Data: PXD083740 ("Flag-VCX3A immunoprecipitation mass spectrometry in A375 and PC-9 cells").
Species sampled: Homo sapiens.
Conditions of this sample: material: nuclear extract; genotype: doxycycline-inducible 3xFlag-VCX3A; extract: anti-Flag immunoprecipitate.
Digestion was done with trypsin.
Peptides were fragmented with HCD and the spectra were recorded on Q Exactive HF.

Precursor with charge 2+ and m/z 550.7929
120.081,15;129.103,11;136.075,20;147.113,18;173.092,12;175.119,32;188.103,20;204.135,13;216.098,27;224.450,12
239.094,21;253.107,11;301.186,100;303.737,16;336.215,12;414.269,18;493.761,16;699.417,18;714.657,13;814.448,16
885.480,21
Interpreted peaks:
129.10	y1-H2O
147.11	y1
173.09	internal TA
188.10	a2
204.14	y2
216.10	b2
301.19	y3
414.27	y4
493.76	y9++
699.42	y6
814.45	y7
885.48	y8
Possible sequences:
- NTADWVLPGK: confident, 99%
Mods: none
Chemical formula: C50H77N13O15
Theoretical neutral mass: 1099.5662 Da
Backbone bonds with an ion: 8 of 9
Source protein: Nuclear receptor coactivator 4 (NCOA4, Q13772)
Residues: 535-544
Protein's organism: Homo sapiens